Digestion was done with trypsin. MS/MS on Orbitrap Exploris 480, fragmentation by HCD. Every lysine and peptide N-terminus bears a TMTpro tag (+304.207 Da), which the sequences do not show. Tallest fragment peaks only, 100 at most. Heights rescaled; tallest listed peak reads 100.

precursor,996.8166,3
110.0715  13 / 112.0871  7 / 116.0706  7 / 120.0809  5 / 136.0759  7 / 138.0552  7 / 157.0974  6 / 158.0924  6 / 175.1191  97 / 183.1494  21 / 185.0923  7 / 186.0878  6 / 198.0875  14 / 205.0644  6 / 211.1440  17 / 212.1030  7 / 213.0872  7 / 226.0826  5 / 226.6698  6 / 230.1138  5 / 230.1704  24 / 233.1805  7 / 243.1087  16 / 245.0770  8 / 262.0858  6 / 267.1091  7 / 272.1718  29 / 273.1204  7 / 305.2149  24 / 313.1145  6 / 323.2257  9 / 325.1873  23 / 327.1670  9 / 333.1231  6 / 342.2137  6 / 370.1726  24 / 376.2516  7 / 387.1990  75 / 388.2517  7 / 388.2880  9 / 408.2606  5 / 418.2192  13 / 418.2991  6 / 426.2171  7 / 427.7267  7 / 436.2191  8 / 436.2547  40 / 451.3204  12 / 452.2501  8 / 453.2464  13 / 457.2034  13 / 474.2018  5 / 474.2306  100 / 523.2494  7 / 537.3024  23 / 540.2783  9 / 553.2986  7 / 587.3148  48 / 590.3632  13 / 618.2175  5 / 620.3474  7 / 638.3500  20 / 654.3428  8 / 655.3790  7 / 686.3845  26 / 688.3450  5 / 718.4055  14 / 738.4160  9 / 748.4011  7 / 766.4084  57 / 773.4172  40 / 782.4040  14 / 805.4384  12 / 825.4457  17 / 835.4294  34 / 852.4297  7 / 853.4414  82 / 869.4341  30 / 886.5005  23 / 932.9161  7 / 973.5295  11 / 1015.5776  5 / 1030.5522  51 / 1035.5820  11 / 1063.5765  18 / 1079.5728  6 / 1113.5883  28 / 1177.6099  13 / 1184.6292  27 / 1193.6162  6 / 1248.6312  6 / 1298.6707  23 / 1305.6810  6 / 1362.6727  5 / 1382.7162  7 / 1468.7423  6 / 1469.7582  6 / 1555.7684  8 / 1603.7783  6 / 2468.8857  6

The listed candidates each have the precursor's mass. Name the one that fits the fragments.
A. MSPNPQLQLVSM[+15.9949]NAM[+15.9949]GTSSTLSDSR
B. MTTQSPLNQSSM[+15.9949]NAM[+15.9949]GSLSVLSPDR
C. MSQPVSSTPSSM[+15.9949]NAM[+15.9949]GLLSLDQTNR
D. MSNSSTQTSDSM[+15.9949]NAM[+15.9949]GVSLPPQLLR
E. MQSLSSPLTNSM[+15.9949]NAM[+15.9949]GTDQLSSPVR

Final answer: B, MTTQSPLNQSSM[+15.9949]NAM[+15.9949]GSLSVLSPDR.

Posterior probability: 99%
Marked peaks: 175.1191 = y1, 387.1990 = y3, 474.2306 = y4, 587.3148 = y5, 686.3845 = y6, 773.4172 = y7, 886.5005 = y8, 973.5295 = y9, 1030.5522 = y10, 1248.6312 = y12, 1362.6727 = y13, 436.2547 = b1, 537.3024 = b2, 638.3500 = b3, 766.4084 = b4, 853.4414 = b5, 1063.5765 = b7, 1177.6099 = b8, 1305.6810 = b9, 158.0924 = y1-NH3, 273.1204 = y2-NH3, 370.1726 = y3-NH3, 457.2034 = y4-NH3, 1113.5883 = y11-CH4SO, 1184.6292 = y12-CH4SO, 1298.6707 = y13-CH4SO, 748.4011 = b4-H2O, 835.4294 = b5-H2O, 408.2606 = a1, 738.4160 = a4, 825.4457 = a5, 1035.5820 = a7, 157.0974 = int SP-CO, 183.1494 = int PL-CO, 185.0923 = int SP, 186.0878 = int NA, 205.0644 = int M[+15.9949]G, 211.1440 = int PL, 212.1030 = int TQ-H2O, 213.0872 = int PD, 230.1138 = int TQ, 243.1087 = int NQ, 262.0858 = int M[+15.9949]N, 325.1873 = int PLN, 333.1231 = int M[+15.9949]NA, 453.2464 = int PLNQ, 540.2783 = int PLNQS, 112.0871 = immonium R-NH3, 305.2149 = cleaved tag